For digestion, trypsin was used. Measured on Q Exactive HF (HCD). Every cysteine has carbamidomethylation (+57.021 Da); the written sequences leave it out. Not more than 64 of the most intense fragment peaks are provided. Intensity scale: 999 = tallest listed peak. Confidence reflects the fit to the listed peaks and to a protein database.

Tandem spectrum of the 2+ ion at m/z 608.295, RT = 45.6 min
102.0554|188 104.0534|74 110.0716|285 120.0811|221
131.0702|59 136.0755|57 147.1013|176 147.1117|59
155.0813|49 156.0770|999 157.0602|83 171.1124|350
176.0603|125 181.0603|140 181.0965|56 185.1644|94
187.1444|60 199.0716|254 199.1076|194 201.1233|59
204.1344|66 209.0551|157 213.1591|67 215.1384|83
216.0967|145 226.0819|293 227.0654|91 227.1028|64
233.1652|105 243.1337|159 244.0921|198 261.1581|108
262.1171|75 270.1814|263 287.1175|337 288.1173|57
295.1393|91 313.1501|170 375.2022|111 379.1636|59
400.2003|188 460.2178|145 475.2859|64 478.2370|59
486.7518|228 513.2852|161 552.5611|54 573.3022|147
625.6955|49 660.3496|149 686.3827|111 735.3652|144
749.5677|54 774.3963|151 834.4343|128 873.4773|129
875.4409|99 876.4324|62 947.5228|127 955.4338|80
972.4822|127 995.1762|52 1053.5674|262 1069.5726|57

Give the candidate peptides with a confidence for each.
ENPTNFLLMH
Probability correct: 0.99

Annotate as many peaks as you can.
156.0770 is y1+, 171.1124 is internal PT-CO, 287.1175 is y2+, 226.0819 is b2-H2O+, 110.0716 is immonium H, 486.7518 is y8++, 120.0811 is immonium F, 244.0921 is b2+, 199.1076 is internal PT, 400.2003 is y3+, 102.0554 is a1+, 313.1501 is a3+, 513.2852 is y4+, 774.3963 is y6+, 660.3496 is y5+, 573.3022 is internal PTNFL, 216.0967 is a2+, 460.2178 is internal PTNF, 375.2022 is internal NFL, 686.3827 is internal PTNFLL, 261.1581 is internal FL, 233.1652 is internal FL-CO, 875.4409 is y7+, 227.0654 is b2-NH3+, 262.1171 is internal NF, 104.0534 is immonium M, 478.2370 is y8-NH3++, 181.0965 is internal PT-H2O

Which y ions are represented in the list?
y1, y2, y3, y4, y5, y6, y7 and y8.